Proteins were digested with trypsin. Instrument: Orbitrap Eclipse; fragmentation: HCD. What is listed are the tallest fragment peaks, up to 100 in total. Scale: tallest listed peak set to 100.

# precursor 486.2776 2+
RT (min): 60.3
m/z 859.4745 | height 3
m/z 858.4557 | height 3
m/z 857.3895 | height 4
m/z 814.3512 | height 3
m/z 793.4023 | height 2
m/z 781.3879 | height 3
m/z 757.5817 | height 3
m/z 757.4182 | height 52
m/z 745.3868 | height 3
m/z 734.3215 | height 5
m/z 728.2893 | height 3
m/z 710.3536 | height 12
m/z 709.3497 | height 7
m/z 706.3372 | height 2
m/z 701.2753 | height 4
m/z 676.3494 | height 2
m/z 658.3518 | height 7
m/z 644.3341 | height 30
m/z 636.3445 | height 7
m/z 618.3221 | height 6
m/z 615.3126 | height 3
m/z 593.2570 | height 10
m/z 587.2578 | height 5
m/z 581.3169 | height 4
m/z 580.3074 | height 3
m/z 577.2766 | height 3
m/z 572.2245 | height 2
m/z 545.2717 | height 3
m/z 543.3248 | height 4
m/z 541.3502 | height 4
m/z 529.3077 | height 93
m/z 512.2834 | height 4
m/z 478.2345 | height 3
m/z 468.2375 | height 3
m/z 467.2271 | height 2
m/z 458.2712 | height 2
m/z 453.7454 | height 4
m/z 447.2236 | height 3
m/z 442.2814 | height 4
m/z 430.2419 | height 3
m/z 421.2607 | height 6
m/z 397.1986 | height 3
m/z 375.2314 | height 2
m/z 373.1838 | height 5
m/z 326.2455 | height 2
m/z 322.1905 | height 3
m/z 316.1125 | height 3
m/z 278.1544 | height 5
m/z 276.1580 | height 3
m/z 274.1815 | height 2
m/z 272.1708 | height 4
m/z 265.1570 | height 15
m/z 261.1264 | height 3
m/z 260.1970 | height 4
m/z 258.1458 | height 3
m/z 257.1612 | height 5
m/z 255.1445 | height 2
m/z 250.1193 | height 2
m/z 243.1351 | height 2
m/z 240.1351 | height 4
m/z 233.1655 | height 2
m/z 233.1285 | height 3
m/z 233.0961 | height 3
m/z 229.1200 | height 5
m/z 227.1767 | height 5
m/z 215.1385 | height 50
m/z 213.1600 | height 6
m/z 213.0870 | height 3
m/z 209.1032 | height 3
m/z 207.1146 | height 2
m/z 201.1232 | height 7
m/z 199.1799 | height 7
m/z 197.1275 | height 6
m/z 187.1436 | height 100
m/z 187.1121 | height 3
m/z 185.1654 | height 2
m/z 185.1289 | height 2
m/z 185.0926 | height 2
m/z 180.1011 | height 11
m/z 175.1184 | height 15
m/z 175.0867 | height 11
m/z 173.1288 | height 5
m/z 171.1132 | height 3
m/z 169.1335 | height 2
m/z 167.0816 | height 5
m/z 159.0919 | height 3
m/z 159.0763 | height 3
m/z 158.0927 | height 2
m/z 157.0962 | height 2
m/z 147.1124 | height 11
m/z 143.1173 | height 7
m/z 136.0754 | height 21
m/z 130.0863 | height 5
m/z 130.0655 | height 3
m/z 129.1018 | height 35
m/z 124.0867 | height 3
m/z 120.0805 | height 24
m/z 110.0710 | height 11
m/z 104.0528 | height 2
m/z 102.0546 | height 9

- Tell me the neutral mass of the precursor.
  With 1.00728 as the proton mass, (m/z − 1.00728) × 2 = 970.541 Da.

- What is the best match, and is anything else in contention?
  ITVDIGTPR [very strong]

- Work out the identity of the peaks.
  175.1184 y1
272.1708 y2
430.2419 y4
543.3248 y5
658.3518 y6
757.4182 y7
215.1385 b2
158.0927 y1-NH3
255.1445 y2-NH3
197.1275 b2-H2O
187.1436 a2

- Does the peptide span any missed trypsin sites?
  No missed sites.